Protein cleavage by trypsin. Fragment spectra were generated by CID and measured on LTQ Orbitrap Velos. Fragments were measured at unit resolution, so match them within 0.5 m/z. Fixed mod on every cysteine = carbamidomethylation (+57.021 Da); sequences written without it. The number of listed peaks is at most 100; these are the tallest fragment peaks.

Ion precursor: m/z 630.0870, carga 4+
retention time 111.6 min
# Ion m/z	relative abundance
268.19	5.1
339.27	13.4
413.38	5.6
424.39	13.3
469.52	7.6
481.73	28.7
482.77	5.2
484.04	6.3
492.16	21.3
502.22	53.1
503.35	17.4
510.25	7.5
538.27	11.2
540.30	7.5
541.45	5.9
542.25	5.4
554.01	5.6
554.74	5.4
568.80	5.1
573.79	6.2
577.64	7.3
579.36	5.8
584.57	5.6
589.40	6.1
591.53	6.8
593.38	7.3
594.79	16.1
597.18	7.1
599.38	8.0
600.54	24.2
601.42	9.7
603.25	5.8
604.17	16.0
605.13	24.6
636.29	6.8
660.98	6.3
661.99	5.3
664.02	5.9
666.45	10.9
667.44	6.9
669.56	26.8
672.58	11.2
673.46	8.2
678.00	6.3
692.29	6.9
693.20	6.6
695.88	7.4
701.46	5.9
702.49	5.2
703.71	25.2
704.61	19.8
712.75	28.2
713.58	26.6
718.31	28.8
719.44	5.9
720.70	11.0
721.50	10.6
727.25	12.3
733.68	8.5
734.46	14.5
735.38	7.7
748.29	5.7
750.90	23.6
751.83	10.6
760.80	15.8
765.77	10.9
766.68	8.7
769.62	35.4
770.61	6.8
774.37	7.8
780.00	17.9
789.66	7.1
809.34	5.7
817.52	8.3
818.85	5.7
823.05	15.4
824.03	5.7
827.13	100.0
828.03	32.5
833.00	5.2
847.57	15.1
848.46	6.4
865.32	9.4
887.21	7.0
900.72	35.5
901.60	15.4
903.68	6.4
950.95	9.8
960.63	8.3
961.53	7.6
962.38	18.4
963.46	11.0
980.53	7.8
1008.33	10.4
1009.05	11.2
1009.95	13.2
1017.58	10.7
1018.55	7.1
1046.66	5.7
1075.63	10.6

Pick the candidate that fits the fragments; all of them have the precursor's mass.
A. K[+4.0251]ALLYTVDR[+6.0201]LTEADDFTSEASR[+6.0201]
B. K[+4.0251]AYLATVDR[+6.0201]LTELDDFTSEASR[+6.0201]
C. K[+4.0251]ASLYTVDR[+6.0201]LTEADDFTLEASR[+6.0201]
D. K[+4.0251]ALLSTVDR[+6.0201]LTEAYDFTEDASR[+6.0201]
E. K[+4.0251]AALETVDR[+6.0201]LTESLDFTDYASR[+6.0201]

Choice E, K[+4.0251]AALETVDR[+6.0201]LTESLDFTDYASR[+6.0201]. How many b and y ions does each candidate match? 9 for A, 9 for B, 8 for C, 15 for D and 22 for E.

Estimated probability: 99%
Assignments: 268.19 (y2), 339.27 (y3), 502.22 (y4), 503.35 (y4 13C), 605.13 (b11^2), 669.56 (b12^2), 718.31 (y6), 719.44 (y6 13C), 727.25 (b19^3), 769.62 (b14^2), 780.00 (b21^3), 827.13 (b15^2), 865.32 (y7), 900.72 (b16^2), 950.95 (b17^2 or y16^2), 962.38 (y8-H2O), 963.46 (y8-H2O 13C), 980.53 (y8)